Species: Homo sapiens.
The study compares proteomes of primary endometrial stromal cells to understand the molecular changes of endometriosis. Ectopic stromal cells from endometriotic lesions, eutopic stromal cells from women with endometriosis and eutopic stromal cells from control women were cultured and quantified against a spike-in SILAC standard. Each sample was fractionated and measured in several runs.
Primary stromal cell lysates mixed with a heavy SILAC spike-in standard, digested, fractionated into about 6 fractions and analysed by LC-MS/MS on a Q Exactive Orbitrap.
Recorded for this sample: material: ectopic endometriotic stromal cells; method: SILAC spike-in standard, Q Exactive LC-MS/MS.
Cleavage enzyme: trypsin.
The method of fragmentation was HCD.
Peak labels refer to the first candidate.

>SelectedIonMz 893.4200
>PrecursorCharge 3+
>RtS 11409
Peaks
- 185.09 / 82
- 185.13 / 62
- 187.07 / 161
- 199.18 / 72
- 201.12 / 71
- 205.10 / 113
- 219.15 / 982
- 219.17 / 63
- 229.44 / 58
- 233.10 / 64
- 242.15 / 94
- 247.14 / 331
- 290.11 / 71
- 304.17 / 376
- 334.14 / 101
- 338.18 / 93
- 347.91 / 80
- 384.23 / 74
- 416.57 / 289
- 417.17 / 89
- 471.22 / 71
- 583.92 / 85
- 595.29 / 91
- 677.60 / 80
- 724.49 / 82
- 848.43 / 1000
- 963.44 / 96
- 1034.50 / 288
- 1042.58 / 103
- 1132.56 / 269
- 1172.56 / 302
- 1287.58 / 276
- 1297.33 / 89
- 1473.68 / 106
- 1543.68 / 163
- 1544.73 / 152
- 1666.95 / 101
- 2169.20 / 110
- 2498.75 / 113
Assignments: 338.18 (y2) | 595.29 (y4) | 848.43 (y7) | 963.44 (y8) | 1034.50 (y9) | 1543.68 (y13) | 247.14 (b2) | 304.17 (b3) | 219.15 (a2) | 187.07 (internal GE) | 201.12 (internal SL) | 205.10 (internal FG) | 334.14 (internal FGE)
Putative IDs:
#1 VFGETTNSLSVAWDHADGPVQQ(deam)YR, probability 50%
#2 VFGETTNSLSVAWDHADGPVQ(deam)QYR, probability 40%
Observed mass: 2677.238 Da